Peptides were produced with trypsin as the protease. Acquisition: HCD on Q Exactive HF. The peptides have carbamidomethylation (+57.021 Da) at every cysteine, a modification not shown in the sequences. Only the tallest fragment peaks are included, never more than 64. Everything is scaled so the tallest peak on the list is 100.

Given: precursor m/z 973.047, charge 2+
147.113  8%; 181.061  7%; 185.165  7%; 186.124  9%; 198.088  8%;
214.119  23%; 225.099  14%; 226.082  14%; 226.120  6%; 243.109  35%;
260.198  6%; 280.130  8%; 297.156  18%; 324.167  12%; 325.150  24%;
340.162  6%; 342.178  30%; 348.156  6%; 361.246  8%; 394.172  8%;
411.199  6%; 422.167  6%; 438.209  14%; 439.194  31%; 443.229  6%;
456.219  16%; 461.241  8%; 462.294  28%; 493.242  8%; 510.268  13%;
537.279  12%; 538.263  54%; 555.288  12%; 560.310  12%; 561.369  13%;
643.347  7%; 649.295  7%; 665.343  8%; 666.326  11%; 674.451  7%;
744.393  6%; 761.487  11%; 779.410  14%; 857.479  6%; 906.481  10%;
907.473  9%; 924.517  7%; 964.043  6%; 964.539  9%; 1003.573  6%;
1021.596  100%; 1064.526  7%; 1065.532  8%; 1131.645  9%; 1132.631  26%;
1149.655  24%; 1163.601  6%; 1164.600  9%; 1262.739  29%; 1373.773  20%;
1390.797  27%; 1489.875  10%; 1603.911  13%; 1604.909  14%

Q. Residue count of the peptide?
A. Number of residues: 17.

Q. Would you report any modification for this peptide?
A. No modifications to list.

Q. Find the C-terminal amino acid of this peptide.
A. K (lysine).

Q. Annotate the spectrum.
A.
y1: 147.113
int NV-CO: 186.124
int NV: 214.119
b2-H2O: 225.099
b2-NH3: 226.082
int QP: 226.120
b2: 243.109
y2: 260.198
b3-H2O: 324.167
b3-NH3: 325.150
b3: 342.178
int PYS: 348.156
y3: 361.246
b4-H2O: 438.209
b4-NH3: 439.194
b4: 456.219
int PYSL: 461.241
y4: 462.294
b5-H2O: 537.279
b5-NH3: 538.263
b5: 555.288
int PYSLV: 560.310
b6-H2O: 665.343
b6-NH3: 666.326
y6: 674.451
b7-NH3: 779.410
b8-H2O: 906.481
b8-NH3: 907.473
p-H2O++: 964.043
p-NH3++: 964.539
y9: 1021.596
y10-H2O: 1131.645
y10-NH3: 1132.631
y10: 1149.655
y11: 1262.739
y12-NH3: 1373.773
y12: 1390.797
y13: 1489.875
y14: 1603.911
y14 isotope: 1604.909

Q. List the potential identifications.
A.
1) QNVNVQLQPYSLVTTLK 0.99

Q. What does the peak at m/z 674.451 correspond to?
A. m/z 674.451 is labelled y6, which refers to the last 6 residues (LVTTLK), charge 1+.

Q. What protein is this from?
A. Apolipoprotein B (APOB, A0A452SJS0, Ursus americanus), residues 1771 to 1787; number of other genes with the same peptide: 1.

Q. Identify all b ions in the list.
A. b2, b3, b4 and b5.

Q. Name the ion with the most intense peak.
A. At m/z 1021.596: y9, corresponding to the last 9 residues (PYSLVTTLK), charge 1+.